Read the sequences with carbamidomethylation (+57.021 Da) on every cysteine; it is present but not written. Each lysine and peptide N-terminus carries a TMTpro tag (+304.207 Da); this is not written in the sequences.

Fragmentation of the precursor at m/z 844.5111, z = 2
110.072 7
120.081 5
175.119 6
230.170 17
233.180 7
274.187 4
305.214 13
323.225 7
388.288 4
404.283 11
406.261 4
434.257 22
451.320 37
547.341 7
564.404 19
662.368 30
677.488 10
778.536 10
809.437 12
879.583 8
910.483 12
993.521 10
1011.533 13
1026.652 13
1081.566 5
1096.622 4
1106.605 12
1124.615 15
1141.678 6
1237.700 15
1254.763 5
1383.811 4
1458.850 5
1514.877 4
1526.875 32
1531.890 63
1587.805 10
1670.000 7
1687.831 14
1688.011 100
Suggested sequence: ELDFTTLLK - confident
Precursor error: +1.4 ppm
Explained intensity: 65%
Protein: Myosin-binding protein C, cardiac-type-like (LOC103067958, A0A9F2R9T7)
Observed mass: 1687.008 Da
Stretches of unproven order: none
Fragment ions:
y1: 451.320
y2: 564.404
y3: 677.488
y4: 778.536
y5: 879.583
y6: 1026.652
y7: 1141.678
y8: 1254.763
b1: 434.257
b2: 547.341
b3: 662.368
b4: 809.437
b5: 910.483
b6: 1011.533
b7: 1124.615
b8: 1237.700
b6-H2O: 993.521
b7-H2O: 1106.605
a1: 406.261
a7: 1096.622
p: 1688.011
immonium F: 120.081
whole tag: 305.214

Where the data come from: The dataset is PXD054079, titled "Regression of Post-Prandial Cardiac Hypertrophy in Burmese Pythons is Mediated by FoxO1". The sample was prepared from Python bivittatus. Conditions of this sample: material: heart ventricle tissue; mixed: pooled feeding timepoints (TMT multiplex). The protease used was trypsin. MS/MS acquired on Q Exactive HF-X. Peaks come from MaxQuant's processed lists, in which most multiply charged fragments are given as 1+.